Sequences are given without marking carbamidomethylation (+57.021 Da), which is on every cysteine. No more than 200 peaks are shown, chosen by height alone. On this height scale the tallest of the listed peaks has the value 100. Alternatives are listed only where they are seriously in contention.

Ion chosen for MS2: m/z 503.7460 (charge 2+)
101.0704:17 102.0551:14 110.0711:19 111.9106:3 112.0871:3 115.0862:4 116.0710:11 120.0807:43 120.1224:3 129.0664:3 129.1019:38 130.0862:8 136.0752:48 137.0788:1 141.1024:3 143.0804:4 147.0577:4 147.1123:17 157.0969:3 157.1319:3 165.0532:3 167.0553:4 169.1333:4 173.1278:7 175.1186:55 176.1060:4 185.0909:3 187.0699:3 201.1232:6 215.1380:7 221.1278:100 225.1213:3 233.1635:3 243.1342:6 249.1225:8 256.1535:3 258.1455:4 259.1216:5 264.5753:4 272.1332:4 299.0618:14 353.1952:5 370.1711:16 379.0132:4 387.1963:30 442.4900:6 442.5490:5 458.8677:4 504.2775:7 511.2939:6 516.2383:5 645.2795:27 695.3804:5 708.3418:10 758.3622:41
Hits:
* TFIEEPDR | 0.99
Mods: none
Precursor mass error: +0.7 ppm
Matched intensity: 54%
Backbone bonds with an ion: 5 of 7
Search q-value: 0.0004
Protein: Phosphoenolpyruvate synthase (HMPREF9195_01206, A0AA87NR05)
Position in protein: 569-576
Fragment annotation: 102.0551 Imm-E | 112.0871 Imm-R-NH3 | 120.0807 Imm-F | 175.1186 y1 | 215.1380 internal-IE-CO | 221.1278 a2 | 225.1213 internal-IE-H2O | 243.1342 internal-IE | 249.1225 b2 | 272.1332 y2-H2O | 370.1711 y3-NH3 | 387.1963 y3 | 516.2383 y4 | 645.2795 y5 | 758.3622 y6

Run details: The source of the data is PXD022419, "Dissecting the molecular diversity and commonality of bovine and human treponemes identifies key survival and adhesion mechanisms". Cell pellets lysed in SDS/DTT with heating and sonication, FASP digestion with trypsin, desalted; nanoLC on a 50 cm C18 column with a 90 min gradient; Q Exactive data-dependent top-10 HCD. Sample details: material: cell pellet. The sample was digested using trypsin. Spectrometer: Q Exactive.